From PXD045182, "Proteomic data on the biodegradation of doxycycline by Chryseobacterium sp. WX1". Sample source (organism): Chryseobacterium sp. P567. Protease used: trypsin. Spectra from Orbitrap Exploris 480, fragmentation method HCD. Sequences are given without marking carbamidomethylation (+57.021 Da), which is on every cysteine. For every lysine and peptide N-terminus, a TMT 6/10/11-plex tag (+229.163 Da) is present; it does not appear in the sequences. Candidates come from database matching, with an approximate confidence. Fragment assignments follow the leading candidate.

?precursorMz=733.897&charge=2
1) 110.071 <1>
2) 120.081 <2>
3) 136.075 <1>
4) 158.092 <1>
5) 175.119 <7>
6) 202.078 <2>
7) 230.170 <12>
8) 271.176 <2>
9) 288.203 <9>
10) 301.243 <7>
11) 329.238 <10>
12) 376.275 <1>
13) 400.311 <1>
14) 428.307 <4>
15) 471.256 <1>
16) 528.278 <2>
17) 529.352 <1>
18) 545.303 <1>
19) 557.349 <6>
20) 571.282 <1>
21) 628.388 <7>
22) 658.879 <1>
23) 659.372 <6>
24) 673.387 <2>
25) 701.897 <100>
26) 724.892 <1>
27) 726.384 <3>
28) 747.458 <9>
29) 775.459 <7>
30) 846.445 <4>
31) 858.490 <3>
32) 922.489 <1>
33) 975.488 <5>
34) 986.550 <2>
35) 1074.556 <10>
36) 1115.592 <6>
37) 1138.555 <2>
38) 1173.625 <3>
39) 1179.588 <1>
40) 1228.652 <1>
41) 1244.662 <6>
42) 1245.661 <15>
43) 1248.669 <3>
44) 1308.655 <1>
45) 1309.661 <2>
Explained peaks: 175.119 y1 | 288.203 y2 | 545.303 y4 | 1138.555 y9 | 329.238 b1 | 428.307 b2 | 557.349 b3 | 628.388 b4 | 775.459 b5 | 922.489 b6 | 1179.588 b8 | 158.092 y1-NH3 | 271.176 y2-NH3 | 528.278 y4-NH3 | 846.445 y7-CH4SO | 975.488 y8-CH4SO | 1074.556 y9-CH4SO | 858.490 b6-CH4SO | 986.550 b7-CH4SO | 1115.592 b8-CH4SO | 301.243 a1 | 400.311 a2 | 529.352 a3 | 747.458 a5 | 701.897 precursor-CH4SO++ | 724.892 precursor-H2O++ | 120.081 F immonium | 230.170 tag ion
Assignment: VVEAFM(+15.99)QEIR, 0.99
Modifications: oxidation on M6
Molecular formula: C62[13C]4H108N15[15N]O19S
Intensity explained: 81%
Bond coverage: 8 of 9